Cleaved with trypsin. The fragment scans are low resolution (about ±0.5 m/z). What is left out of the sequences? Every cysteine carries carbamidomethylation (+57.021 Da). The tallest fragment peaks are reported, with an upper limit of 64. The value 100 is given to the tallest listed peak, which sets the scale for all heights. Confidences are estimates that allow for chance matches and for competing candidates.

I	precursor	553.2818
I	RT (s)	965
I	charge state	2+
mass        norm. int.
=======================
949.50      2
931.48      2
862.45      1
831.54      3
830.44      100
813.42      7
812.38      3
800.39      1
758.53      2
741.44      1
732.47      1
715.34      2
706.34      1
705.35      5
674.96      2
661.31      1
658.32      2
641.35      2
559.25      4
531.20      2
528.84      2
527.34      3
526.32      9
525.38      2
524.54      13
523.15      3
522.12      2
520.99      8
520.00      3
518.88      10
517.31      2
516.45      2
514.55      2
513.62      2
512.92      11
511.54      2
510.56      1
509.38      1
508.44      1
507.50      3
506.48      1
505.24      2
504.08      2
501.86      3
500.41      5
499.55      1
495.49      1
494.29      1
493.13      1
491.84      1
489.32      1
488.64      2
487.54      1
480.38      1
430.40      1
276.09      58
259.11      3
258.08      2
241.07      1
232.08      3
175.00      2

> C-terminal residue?
Arginine, written R.

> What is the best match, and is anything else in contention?
- RSSVEVGDTR 99%

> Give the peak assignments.
830.44,b8
276.09,y2
813.42,b8-NH3
559.25,b5
812.38,b8-H2O
831.54,b8 isotope
259.11,y2-NH3

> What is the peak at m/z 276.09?
You are looking at y2 at m/z 276.09, which corresponds to the last 2 residues (TR), charge 1+.

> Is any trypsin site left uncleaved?
Uncut after R1; total 1.